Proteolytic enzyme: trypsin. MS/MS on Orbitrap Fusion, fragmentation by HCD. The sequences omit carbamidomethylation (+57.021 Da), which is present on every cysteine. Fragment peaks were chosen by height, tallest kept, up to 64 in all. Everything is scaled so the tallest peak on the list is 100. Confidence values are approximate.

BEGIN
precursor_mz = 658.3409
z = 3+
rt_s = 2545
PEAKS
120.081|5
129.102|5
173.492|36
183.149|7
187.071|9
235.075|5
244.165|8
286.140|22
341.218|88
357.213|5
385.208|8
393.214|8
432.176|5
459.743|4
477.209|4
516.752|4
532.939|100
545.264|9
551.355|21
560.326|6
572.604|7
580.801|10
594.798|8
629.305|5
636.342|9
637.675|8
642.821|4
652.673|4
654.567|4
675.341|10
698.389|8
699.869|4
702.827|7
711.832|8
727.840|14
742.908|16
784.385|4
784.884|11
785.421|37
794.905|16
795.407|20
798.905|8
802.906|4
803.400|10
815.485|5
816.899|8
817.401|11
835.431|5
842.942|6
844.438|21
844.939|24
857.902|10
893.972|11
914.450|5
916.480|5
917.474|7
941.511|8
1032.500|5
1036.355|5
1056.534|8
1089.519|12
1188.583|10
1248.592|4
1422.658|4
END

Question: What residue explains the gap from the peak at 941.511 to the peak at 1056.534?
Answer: It works out to 115.023, which fits aspartate (D) (residue mass 115.027).

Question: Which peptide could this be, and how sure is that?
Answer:
  ADVVW(kyn)KDVDGVSM(ox)PIPPK (confidence 90%)

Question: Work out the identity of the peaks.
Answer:
y1-H2O: 129.102
b2: 187.071
SM(ox) internal: 235.075
y2: 244.165
b3: 286.140
y3: 341.218
a4: 357.213
b4: 385.208
y7++: 393.214
b9++: 516.752
b10++: 545.264
y5: 551.355
b11++: 594.798
b12-H2O++: 629.305
y6: 698.389
y13++: 699.869
b13-H2O++: 702.827
b13++: 711.832
y7: 785.421
y14++: 794.905
y14++ 13C: 795.407
b15++: 816.899
b15++ 13C: 817.401
y15-H2O++: 835.431
y15++: 844.438
y15++ 13C: 844.939
y16++: 893.972
b8: 917.474
y9: 941.511
b9: 1032.500
y10: 1056.534
b10: 1089.519
b11: 1188.583
b13: 1422.658

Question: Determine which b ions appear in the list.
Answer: b2, b3, b4, b8, b9, b10, b11, b13 and b15.

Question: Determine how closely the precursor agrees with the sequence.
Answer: The m/z calculates to 658.3398, so the error is +1.7 ppm.

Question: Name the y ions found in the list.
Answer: y2, y3, y5, y6, y7, y9, y10, y13, y14, y15 and y16.

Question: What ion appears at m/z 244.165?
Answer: Ion: y2. m/z: 244.165. Corresponds to the last 2 residues (PK), charge 1+.